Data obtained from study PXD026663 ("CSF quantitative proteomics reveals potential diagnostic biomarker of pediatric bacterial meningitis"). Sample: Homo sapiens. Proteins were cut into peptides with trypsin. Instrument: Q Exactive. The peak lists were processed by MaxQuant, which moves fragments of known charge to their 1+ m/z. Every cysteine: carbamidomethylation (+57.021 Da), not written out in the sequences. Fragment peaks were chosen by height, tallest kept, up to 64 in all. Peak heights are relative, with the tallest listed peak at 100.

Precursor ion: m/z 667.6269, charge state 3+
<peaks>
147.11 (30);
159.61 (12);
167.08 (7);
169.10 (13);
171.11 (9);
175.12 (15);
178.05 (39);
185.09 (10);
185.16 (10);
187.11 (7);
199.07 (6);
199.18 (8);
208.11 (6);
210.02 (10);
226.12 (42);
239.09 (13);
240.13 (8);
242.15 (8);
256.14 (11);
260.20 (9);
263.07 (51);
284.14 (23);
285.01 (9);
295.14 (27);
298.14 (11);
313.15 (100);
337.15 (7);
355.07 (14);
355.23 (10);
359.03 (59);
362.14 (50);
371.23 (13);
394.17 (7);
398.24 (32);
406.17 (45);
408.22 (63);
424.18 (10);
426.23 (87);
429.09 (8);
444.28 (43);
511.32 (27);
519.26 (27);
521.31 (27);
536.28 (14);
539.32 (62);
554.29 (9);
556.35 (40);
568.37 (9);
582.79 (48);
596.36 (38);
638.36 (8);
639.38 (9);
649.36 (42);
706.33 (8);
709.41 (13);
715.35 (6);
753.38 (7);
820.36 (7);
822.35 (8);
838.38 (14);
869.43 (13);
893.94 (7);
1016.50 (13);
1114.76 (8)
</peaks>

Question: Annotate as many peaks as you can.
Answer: 147.11 (y1 +K), 260.20 (y2 +L), 444.28 (y4 +PS), 638.36 (y6 +GH), 709.41 (y7 +A), 869.43 (y8 +C), 1016.50 (y9 +F), 820.36 (y14++), 263.07 (b2 +M[Oxidation]D), 362.14 (b3 +V), 199.07 (b2-CH4SO), 298.14 (b3-CH4SO)

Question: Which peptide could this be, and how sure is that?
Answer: M[Oxidation]DVFSQNM[Oxidation]FCAGHPSLK - confident

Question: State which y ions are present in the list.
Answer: y1, y2, y4, y6, y7, y8, y9 and y14.

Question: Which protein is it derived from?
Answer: Complement C1r subcomponent (C1R, P00736), residues 630 to 646.

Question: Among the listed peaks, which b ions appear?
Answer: b2 and b3.